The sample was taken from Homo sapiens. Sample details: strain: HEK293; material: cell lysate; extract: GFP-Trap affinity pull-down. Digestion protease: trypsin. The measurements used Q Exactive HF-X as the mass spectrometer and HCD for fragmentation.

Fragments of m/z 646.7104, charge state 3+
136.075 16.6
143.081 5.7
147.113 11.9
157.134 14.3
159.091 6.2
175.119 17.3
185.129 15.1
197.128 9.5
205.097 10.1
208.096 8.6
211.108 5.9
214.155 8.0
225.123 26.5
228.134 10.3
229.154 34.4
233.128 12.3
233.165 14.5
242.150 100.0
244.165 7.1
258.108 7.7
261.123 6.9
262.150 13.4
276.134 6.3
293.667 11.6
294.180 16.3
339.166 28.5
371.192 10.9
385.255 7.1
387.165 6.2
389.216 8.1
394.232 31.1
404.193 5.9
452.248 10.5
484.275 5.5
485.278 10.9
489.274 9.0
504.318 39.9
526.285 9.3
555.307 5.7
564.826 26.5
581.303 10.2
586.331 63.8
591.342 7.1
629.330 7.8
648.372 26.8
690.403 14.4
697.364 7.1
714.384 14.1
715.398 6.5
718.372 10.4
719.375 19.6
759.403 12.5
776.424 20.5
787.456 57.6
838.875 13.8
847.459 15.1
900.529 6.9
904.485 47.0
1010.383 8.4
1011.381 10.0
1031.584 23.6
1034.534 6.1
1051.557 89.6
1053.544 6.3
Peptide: LALEQLLEQLPPAHPLR
Conf.: 90%
Not ruled out: -
Monoisotopic mass: 1937.1098 Da
Matched intensity: 15%
Backbone bonds with an ion: 6 of 16
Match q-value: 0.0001
Protein's organism: Homo sapiens
Neutral mass: 1937.109 Da
Order taken from the database: L1-A2, L3-Q5, L6-L10, P12-H14, P15-L16
Matched peaks:
787.456  y7
394.232  y7(2+)
175.119  y1
185.129  b2
690.403  y6
157.134  a2
385.255  y3
555.307  b5